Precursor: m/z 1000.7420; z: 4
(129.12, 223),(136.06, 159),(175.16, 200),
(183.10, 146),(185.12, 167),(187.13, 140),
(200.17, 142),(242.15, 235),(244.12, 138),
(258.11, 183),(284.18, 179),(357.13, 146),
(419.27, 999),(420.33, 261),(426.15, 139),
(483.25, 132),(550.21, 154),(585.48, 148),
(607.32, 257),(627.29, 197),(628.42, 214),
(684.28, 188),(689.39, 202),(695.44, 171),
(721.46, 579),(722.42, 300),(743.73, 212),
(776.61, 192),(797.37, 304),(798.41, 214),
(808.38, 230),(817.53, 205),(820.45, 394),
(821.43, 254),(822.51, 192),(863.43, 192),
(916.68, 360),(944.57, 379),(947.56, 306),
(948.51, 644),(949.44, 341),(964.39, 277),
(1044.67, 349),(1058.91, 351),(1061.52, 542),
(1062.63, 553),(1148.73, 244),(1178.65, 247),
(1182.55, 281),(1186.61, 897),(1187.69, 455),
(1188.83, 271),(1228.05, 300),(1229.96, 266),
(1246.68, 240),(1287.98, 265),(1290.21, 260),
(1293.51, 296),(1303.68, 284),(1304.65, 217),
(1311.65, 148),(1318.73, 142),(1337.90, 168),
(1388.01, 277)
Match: LAGGNDVGIFVSGVQAGSPADGQGIQEGDEILQVNGMPFR
Probability: 0.90
Other contenders: none in contention
Modifications: none
Elemental formula: C172H271N49O59S
Monoisotopic mass: 3998.9432 Da
Bonds covered: 18 of 39
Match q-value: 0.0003
Protein: Tight junction protein ZO-3 (Tjp3, Q9QXY1)
Position in protein: 384-423
Taxon: Mus musculus
Observed mass: 3998.939 Da
Residues whose order the peaks leave open: L1-A2, G4-V7, V11-Q15, A16-G17, S18-D21, G22-D29, E30-I31, P38-F39
What each peak is: 175.16 = y_1, 419.27 = y_3, 550.21 = y_4, 607.32 = y_5, 721.46 = y_6, 820.45 = y_7, 948.51 = y_8, 1061.52 = y_9, 1303.68 = y_11, 1044.67 = y_19^2, 1229.96 = y_23^2, 1293.51 = y_25^2, 185.12 = b_2, 242.15 = b_3, 627.29 = b_7, 684.28 = b_8, 797.37 = b_9, 944.57 = b_10, 420.33 = y_3 M+1, 722.42 = y_6 M+1, 821.43 = y_7 M+1, 949.44 = y_8 M+1, 1304.65 = y_11 M+1

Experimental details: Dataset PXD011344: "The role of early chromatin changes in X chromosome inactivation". Taxonomy: Mus musculus. Proteins were cut into peptides with trypsin. How were the spectra acquired? On Orbitrap Fusion, using HCD. Fragment m/z values are accurate only to about 0.5.